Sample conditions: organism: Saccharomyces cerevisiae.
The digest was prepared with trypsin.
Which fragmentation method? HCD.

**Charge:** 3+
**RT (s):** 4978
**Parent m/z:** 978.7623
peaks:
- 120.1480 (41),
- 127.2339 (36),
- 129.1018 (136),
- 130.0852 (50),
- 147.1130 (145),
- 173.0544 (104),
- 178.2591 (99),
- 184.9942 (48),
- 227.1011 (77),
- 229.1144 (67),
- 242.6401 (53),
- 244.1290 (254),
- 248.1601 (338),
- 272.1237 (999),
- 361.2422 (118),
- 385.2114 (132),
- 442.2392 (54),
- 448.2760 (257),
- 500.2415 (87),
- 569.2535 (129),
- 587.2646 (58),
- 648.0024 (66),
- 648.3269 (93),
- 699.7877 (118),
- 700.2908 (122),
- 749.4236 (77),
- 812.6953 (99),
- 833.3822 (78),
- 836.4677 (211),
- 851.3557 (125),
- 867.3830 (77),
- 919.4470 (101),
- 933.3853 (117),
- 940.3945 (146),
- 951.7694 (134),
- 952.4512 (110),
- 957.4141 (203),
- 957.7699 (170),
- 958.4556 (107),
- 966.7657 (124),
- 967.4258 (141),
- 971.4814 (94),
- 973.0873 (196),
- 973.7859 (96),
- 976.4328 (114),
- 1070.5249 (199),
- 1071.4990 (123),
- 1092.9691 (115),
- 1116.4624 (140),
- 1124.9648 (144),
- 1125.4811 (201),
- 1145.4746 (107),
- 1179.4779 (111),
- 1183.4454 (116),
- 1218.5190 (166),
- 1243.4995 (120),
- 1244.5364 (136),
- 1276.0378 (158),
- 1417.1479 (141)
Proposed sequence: DGVLDSVTDQDSKDSTYSM(+15.99)SSTLSLTK, carrying a calcium ion in place of two protons (+37.947 Da) at an undetermined site (highly likely)
Measured neutral mass: 2933.265 Da
Peak assignments:
y1-18 129.10
y1-17 130.09
y1 147.11
b2 173.05
a3 244.13
y2 248.16
b3 272.12
y3 361.24
b4 385.21
y4 448.28
b5 500.24
b6-18 569.25
b6 587.26
b13^2 699.79
b13^2 isotope 700.29
y8 836.47
b16^2 851.36
precursor-17^3 973.09
y10 1070.52
y20-64^2 1092.97
y20-17^2 1116.46
y20^2 1124.96
b11 1183.45